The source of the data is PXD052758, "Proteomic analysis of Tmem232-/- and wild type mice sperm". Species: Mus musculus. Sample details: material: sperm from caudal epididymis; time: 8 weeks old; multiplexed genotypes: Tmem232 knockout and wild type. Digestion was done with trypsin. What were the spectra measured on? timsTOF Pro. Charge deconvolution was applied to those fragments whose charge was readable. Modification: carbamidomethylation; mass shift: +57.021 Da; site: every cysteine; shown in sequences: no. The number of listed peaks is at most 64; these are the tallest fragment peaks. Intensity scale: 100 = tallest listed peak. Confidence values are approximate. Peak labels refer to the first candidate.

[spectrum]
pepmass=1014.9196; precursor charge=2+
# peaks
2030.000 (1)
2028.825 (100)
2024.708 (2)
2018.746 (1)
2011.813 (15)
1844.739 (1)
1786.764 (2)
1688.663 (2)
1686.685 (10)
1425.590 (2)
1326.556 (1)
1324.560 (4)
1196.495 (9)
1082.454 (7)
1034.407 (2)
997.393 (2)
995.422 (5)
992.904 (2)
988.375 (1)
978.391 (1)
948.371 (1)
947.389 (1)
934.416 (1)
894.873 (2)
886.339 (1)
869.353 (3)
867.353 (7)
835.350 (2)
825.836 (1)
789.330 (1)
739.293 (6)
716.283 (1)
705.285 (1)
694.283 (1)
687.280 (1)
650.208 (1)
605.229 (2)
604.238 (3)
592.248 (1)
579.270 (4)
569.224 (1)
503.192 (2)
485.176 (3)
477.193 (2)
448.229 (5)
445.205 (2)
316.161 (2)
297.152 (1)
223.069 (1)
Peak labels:
y8	1082.454
y10 +IE	1324.560
b5	705.285
b7 +IE	947.389
Possible peptides: {"WEDHHIEESCQCSRR": 0.60}
Precursor neutral mass: 2027.825 Da